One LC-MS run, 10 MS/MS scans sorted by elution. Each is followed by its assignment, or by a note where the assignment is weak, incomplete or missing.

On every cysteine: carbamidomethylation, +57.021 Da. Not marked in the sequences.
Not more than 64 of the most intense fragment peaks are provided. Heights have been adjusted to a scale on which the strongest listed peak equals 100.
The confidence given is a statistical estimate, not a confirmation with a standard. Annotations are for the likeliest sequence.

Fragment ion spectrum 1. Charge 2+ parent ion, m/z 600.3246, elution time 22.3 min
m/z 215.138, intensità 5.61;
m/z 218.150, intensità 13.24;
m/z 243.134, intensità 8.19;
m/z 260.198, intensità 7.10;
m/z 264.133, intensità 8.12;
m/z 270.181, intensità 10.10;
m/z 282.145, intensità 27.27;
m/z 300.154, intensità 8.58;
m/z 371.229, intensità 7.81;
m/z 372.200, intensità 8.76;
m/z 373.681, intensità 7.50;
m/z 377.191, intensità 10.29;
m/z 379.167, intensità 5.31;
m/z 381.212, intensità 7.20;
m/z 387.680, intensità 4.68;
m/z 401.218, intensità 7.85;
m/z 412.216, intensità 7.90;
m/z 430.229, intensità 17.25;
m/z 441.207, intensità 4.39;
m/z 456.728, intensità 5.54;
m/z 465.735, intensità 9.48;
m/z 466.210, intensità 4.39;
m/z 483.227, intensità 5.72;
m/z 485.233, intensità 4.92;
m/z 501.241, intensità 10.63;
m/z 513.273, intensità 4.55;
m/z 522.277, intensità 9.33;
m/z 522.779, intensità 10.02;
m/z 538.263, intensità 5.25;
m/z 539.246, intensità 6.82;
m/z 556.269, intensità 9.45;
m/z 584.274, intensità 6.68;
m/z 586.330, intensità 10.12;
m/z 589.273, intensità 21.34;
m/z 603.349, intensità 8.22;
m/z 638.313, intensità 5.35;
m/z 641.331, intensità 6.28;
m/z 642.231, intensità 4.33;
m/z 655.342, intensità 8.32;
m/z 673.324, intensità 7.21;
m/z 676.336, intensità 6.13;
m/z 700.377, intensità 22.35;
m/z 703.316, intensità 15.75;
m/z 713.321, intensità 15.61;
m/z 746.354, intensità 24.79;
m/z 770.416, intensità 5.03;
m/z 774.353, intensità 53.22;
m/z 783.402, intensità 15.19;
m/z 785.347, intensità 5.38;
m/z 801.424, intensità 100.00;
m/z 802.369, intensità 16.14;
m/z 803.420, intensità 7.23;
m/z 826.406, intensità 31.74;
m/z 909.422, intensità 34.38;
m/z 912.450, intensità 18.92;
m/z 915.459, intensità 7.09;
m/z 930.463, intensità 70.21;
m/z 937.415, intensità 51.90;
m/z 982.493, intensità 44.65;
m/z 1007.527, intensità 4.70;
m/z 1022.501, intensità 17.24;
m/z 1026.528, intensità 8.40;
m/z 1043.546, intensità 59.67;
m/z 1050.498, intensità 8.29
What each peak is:
  218.15 y2 +AK
  430.23 y4 +PD
  586.33 y5 +R
  700.38 y6 +N
  801.42 y7 +T
  401.22 y7++
  930.46 y8 +E
  465.74 y8++
  1043.55 y9 +L
  522.28 y9++
  270.18 b3 +GVL
  770.42 b7
  982.49 b9 +PD
  412.22 y4-H2O
  912.45 y8-H2O
  456.73 y8-H2O++
  1026.53 y9-NH3
  513.27 y9-H2O++
  381.21 b4-H2O
  215.14 int(LE-CO)
  243.13 int(LE)
  372.20 int(TNR)
  483.23 int(NRPD)
  501.24 int(ETNR)
  522.78 y9++ 13C
Match: GVLETNRPDAK
Reliability: confident
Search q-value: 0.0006

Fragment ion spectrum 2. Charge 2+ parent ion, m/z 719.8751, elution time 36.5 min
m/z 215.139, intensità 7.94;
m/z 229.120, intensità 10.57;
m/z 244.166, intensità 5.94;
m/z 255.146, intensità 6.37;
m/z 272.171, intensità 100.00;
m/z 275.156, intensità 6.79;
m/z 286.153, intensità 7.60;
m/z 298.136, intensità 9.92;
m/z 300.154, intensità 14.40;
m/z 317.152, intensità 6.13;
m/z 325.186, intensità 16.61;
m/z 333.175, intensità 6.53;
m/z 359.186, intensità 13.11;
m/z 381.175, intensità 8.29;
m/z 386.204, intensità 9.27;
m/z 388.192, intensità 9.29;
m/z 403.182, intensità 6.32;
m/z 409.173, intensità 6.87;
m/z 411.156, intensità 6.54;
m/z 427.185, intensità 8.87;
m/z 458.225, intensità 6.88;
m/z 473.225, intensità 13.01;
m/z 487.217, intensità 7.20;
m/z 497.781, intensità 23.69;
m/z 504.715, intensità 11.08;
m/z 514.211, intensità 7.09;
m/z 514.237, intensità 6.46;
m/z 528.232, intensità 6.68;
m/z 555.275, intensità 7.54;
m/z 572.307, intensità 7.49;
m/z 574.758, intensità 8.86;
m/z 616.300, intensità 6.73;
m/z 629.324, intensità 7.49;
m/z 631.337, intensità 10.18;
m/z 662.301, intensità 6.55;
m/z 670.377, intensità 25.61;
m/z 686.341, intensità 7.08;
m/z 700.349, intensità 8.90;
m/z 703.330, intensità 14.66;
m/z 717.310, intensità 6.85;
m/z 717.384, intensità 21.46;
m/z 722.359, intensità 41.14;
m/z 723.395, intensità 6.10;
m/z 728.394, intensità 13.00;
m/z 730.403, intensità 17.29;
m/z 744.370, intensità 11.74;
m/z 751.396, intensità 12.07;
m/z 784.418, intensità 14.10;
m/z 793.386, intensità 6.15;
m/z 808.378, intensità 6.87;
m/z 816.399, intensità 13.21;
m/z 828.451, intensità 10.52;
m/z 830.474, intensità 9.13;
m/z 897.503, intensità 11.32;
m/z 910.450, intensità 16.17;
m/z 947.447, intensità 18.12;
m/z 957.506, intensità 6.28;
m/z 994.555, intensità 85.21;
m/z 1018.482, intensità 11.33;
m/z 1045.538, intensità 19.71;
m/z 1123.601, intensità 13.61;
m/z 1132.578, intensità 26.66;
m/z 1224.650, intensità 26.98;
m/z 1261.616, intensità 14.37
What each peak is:
  244.17 y2 +PK
  670.38 y6
  784.42 y7 +N
  897.50 y8 +L
  994.56 y9 +P
  497.78 y9++
  1123.60 y10 +E
  1224.65 y11 +T
  427.19 b4-H2O
  325.19 int(PLN)
Match: (ac)-TATEPLNPSELPK
Reliability: likely

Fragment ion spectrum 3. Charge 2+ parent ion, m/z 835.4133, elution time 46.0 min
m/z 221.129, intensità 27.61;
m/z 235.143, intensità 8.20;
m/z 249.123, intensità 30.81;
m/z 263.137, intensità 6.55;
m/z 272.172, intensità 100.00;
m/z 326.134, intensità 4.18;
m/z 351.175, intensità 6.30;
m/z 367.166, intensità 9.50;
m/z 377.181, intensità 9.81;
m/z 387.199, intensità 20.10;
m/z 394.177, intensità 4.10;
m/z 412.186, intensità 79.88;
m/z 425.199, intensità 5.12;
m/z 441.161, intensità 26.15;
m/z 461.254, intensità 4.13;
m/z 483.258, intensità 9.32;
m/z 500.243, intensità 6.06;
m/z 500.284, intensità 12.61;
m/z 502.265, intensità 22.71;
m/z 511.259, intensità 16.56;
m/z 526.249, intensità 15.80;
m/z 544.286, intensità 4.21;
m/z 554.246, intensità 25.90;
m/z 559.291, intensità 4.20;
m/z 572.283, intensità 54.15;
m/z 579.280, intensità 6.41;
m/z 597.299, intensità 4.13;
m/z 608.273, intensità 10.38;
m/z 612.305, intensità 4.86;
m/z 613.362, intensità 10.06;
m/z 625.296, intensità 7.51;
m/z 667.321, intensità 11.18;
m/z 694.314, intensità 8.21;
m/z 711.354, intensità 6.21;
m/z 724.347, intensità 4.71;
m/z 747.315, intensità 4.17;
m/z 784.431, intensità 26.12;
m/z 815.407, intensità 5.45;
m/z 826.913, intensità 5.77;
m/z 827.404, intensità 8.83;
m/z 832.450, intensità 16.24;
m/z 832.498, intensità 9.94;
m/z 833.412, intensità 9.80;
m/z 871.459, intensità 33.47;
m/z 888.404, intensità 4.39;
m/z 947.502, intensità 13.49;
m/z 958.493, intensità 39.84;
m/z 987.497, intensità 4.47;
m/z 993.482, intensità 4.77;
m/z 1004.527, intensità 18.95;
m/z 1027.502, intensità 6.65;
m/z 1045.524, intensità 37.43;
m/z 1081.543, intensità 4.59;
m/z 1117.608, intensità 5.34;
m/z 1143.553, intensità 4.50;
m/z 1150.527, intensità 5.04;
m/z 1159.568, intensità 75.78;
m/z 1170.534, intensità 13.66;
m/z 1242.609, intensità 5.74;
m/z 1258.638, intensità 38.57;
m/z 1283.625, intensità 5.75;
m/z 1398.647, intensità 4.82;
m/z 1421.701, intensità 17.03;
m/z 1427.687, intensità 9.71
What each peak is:
  272.17 y2 +PR
  387.20 y3 +D
  500.28 y4 +L
  613.36 y5 +I
  784.43 y7 +GN
  871.46 y8 +S
  958.49 y9 +S
  1045.52 y10 +S
  1159.57 y11 +N
  1258.64 y12 +V
  1421.70 y13 +Y
  711.35 y13++
  249.12 b2 +TF
  412.19 b3 +Y
  511.26 b4 +V
  625.30 b5 +N
  1170.53 b11
  1283.63 b12 +L
  1398.65 b13 +D
  483.26 y4-NH3
  394.18 b3-H2O
  608.27 b5-NH3
  694.31 b6-H2O
  221.13 a2
  597.30 a5
  235.14 int(YV-CO)
  263.14 int(YV)
  377.18 int(YVN)
Match: TFYVNSSSGNILDPR
Reliability: confident
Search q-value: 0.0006

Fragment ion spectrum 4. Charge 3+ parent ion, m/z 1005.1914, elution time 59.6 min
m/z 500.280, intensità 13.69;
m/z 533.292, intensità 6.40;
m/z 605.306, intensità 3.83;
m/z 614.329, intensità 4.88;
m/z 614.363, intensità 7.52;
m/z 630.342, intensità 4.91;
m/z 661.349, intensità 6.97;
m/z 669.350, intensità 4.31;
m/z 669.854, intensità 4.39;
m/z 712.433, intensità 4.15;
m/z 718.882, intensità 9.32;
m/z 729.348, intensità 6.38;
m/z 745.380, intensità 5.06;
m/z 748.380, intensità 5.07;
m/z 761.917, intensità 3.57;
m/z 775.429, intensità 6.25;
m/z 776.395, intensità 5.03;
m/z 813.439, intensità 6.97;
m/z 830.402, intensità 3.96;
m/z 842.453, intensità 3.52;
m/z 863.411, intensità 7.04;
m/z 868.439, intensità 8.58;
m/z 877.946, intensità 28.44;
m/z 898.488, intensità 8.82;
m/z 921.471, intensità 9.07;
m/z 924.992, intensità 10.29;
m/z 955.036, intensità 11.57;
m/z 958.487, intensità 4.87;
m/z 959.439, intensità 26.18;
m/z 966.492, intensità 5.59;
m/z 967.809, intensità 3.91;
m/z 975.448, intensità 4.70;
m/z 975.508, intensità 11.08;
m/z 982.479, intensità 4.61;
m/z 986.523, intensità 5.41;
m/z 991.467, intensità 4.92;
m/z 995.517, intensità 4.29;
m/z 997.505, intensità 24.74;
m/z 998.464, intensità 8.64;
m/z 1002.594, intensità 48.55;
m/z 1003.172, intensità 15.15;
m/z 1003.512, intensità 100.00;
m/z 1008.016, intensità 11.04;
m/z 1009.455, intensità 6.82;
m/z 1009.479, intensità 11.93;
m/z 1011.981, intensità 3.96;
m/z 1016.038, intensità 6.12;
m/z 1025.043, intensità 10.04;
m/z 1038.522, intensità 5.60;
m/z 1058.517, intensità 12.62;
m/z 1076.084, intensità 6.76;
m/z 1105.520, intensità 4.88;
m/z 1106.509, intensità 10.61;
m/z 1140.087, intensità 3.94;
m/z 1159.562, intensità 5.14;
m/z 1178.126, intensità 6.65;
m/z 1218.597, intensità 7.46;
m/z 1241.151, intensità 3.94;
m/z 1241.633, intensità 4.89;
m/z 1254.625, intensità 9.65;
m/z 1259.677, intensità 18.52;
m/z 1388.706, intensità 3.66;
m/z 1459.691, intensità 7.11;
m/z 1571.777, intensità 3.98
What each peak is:
  533.29 y5
  661.35 y7 +GA
  748.38 y8 +S
  863.41 y9 +N(deam)
  991.47 y10 +Q
  1105.52 y11 +N
  1218.60 y12 +L
  1388.71 y14 +GL
  745.38 y15++ +T
  877.95 y18++ +PPA
  921.47 y19++ +S
  1038.52 y21++ +SF
  614.36 b6
  1259.68 b12
  630.34 b12++
  813.44 b16++
  898.49 b18++ +GL
  955.04 b19++ +L
  1076.08 b21++ +NQ
  1241.15 b25++
  669.85 b13-H2O++
  718.88 b14-NH3++
Match: KPAAVFPNISFSPPATGLLNQN(deam)SGASADIK
Reliability: probable
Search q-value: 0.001

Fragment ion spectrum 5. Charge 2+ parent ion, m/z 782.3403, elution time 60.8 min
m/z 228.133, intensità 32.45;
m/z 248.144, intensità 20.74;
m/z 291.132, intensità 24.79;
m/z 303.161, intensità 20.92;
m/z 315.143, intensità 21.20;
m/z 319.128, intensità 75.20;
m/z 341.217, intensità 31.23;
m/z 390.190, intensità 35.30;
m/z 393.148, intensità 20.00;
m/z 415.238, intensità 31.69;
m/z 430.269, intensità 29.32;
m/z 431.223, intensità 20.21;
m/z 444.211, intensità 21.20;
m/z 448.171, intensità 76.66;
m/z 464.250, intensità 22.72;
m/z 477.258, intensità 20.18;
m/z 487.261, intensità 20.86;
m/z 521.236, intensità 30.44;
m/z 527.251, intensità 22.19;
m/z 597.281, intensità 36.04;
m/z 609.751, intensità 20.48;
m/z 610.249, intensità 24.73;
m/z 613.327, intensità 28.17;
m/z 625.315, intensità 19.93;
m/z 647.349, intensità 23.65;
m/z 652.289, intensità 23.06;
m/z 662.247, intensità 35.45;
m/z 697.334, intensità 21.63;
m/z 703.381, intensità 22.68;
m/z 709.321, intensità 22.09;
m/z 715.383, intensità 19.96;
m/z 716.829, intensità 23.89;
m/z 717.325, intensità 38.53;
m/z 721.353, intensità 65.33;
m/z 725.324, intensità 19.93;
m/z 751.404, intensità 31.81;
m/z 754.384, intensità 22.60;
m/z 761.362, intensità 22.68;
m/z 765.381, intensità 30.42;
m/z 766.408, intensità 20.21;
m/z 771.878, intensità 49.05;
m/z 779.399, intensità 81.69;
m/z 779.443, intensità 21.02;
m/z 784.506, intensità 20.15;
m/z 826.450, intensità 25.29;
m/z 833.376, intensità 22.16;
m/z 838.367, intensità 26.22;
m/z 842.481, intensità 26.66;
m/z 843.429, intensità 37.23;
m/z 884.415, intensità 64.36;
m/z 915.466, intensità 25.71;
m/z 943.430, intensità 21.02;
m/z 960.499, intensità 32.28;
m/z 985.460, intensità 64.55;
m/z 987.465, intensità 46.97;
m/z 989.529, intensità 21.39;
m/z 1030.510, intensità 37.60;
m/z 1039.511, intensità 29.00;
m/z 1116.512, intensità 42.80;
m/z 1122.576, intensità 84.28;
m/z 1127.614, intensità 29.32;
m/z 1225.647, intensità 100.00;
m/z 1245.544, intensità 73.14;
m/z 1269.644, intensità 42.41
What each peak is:
  521.24 y4
  721.35 y6 +TV
  884.42 y7 +Y
  985.46 y8 +T
  1116.51 y9 +M
  1245.54 y10 +E
  319.13 b2 +(ac)-FE
  448.17 b3 +E
  662.25 b5-H2O
  291.13 a2
Match: (ac)-FEEMTYTVDQMK
Reliability: probable
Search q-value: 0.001

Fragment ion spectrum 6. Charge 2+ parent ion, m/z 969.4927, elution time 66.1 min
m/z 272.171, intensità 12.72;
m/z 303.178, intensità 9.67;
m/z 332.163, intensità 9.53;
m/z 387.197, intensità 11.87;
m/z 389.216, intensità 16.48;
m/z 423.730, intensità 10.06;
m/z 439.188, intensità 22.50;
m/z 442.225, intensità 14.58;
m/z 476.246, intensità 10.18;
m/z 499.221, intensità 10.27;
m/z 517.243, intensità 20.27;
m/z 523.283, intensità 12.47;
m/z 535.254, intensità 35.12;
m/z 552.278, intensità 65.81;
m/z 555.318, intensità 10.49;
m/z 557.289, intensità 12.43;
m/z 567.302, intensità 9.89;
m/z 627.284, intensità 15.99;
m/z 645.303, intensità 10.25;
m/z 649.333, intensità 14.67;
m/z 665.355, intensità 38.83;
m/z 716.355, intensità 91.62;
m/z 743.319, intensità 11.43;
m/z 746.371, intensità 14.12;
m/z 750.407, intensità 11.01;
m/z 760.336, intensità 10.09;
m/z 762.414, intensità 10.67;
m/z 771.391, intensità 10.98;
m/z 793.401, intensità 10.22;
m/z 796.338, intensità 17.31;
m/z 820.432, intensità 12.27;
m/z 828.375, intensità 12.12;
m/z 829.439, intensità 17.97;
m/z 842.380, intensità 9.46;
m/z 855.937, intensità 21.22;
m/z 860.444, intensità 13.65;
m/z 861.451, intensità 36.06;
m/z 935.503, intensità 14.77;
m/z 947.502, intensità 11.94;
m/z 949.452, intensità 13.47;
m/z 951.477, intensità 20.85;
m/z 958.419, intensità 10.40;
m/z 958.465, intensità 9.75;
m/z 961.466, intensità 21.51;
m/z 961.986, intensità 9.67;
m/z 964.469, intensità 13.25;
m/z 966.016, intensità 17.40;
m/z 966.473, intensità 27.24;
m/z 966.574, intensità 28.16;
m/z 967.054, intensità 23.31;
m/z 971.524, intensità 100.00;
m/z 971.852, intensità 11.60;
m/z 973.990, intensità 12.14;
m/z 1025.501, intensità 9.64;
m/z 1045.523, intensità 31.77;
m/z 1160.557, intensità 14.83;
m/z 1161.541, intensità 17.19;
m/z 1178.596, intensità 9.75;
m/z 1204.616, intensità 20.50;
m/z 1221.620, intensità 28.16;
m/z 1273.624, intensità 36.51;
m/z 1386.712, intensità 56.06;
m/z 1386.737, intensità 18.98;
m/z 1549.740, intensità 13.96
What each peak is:
  389.22 y3 +VDR
  716.36 y6 +PTE
  829.44 y7 +L
  1045.52 y9 +DT
  1160.56 y10 +D
  1273.62 y11 +L
  1386.71 y12 +L
  750.41 y13++ +I
  855.94 y15++ +PN
  439.19 b4
  552.28 b5 +I
  665.36 b6 +L
  535.25 b5-NH3
  1204.62 b11-H2O
Match: (ac)-QGPNILLDDTLPTEVDR
Reliability: probable
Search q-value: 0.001

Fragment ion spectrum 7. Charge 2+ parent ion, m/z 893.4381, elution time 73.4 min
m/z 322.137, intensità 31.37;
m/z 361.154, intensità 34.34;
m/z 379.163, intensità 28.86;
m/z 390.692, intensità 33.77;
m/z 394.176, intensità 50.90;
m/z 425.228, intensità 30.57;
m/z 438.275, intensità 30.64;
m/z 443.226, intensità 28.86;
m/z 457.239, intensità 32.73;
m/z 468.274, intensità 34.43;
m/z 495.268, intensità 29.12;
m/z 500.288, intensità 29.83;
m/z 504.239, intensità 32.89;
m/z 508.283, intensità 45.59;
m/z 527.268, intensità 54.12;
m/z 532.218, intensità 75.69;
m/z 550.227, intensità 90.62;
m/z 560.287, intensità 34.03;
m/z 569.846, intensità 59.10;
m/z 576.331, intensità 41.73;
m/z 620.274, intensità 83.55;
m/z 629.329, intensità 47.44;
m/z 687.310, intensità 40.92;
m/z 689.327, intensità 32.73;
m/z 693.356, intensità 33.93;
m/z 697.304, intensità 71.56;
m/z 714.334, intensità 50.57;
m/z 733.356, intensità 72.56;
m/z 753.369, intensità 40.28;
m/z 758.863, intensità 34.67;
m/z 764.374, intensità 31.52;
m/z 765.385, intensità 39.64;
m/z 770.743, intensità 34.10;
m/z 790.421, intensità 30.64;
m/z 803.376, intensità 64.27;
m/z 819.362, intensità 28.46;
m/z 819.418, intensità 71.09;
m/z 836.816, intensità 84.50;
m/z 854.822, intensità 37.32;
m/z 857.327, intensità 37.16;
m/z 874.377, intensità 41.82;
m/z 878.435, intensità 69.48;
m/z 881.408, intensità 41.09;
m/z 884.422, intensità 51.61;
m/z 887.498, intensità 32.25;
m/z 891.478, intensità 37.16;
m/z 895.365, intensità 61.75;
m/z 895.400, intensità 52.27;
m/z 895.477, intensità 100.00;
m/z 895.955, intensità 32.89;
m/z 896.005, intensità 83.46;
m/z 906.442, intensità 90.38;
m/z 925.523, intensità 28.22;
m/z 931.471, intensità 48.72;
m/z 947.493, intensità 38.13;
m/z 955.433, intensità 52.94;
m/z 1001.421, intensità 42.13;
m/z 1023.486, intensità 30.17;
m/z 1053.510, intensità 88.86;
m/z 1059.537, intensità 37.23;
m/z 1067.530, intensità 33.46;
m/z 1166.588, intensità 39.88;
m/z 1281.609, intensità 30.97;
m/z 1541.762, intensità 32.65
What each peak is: -
Match: no peptide assigned

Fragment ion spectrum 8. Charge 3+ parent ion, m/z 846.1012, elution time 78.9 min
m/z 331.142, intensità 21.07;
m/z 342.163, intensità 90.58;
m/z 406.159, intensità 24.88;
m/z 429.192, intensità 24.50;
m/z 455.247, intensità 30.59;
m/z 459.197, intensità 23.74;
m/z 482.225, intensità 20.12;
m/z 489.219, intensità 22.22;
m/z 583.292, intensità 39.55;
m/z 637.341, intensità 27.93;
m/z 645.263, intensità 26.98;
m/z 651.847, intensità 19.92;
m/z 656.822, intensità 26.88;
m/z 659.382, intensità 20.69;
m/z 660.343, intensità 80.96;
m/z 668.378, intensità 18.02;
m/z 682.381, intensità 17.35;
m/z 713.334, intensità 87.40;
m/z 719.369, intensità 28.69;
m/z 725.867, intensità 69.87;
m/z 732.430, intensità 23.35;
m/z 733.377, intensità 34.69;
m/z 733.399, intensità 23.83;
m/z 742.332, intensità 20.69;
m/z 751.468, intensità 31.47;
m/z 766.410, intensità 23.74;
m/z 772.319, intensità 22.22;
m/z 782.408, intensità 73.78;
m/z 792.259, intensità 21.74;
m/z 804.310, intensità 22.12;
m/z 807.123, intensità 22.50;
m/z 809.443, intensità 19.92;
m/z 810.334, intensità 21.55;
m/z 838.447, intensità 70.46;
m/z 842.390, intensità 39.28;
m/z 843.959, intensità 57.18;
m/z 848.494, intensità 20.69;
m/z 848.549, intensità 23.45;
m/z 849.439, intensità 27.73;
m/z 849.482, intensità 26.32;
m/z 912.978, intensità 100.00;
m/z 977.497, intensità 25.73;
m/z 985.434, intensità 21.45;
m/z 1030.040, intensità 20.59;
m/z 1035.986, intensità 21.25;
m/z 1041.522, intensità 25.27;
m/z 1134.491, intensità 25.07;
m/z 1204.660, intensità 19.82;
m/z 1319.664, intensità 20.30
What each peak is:
  583.29 y5
  1319.66 y12
  660.34 y12++
  725.87 y13++ +M
  782.41 y14++ +L
  1041.52 y18++
  342.16 b3 +(ac)-LGE
  455.25 b4 +I
  713.33 b6 +EE
  842.39 b7-H2O
  406.16 int(EEF)
Match: (ac)-LGEIEEFILMPNVANLQHVGDR
Reliability: possible

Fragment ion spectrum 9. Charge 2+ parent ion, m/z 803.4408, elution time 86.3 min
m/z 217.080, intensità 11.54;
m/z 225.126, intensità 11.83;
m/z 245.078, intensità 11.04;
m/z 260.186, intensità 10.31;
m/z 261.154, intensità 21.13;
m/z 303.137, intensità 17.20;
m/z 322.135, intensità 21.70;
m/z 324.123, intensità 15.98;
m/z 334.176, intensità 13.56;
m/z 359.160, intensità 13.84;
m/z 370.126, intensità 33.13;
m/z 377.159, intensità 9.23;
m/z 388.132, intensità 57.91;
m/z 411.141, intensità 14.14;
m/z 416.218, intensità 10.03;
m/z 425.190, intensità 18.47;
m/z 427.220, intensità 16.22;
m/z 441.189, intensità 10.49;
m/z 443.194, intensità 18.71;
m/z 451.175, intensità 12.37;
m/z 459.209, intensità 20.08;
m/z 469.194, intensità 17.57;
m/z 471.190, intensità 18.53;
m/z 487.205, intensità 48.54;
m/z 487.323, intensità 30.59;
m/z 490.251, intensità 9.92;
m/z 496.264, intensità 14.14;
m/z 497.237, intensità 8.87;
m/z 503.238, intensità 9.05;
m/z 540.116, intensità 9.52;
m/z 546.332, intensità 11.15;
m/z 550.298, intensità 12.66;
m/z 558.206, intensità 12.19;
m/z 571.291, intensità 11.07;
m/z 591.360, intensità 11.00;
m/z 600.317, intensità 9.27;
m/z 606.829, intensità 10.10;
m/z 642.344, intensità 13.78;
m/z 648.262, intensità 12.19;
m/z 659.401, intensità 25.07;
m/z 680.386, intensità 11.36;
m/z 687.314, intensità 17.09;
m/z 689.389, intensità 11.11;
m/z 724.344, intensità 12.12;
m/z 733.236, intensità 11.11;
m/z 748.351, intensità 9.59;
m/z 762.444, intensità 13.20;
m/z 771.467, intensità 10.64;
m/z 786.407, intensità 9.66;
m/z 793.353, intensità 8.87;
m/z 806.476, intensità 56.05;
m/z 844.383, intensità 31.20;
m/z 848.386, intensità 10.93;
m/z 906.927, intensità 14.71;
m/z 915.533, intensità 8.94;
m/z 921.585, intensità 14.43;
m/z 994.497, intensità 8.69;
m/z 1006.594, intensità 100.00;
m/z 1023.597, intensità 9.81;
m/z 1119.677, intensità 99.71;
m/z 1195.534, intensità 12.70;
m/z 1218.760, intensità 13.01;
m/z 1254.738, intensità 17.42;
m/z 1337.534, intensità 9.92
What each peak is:
  261.15 y2 +NK
  487.32 y4 +II
  659.40 y6 +AT
  806.48 y7 +F
  1006.59 y9 +SL
  1119.68 y10 +L
  1218.76 y11 +V
  388.13 b3 +(ac)-ESE
  487.21 b4 +V
  687.31 b6 +LS
  370.13 b3-H2O
  469.19 b4-H2O
  459.21 a4
  217.08 int(SE)
Match: (ac)-ESEVLSLFATIINK
Reliability: probable
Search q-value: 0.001

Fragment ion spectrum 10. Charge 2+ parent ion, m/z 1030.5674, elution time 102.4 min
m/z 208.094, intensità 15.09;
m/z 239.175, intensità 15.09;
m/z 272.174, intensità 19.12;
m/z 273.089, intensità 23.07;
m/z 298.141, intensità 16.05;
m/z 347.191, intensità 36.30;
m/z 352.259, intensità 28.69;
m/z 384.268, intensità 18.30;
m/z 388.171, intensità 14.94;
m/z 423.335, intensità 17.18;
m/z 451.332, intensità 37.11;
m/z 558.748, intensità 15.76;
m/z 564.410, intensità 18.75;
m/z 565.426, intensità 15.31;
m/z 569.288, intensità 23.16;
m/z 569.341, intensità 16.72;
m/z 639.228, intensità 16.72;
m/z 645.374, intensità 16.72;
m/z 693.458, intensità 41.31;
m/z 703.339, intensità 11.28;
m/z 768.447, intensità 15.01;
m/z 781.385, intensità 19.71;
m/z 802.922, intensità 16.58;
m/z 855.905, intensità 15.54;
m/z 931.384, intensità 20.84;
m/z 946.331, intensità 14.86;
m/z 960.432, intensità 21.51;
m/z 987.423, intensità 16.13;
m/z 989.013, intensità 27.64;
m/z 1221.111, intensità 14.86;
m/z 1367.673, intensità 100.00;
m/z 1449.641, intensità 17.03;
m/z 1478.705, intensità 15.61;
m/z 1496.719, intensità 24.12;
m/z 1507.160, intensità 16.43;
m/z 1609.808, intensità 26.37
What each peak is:
  931.38 y7
  1367.67 y11
  1496.72 y12 +E
  1609.81 y13 +I
  352.26 b3 +(+26)-ILV
  451.33 b4 +V
  564.41 b5 +I
  693.46 b6 +E
  1478.71 y12-H2O
  423.34 a4
Match: (+26)-ILVVIEPLLIDEDYYAR
Reliability: possible

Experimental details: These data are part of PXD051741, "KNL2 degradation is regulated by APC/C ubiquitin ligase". Species sampled: Arabidopsis thaliana. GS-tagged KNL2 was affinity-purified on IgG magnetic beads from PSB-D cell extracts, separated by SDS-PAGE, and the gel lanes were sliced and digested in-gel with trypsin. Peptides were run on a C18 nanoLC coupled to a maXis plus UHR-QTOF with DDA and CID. Sample details: extract: IgG bead affinity purification, in-gel tryptic digest. The digest was prepared with trypsin. Instrument used: maXis.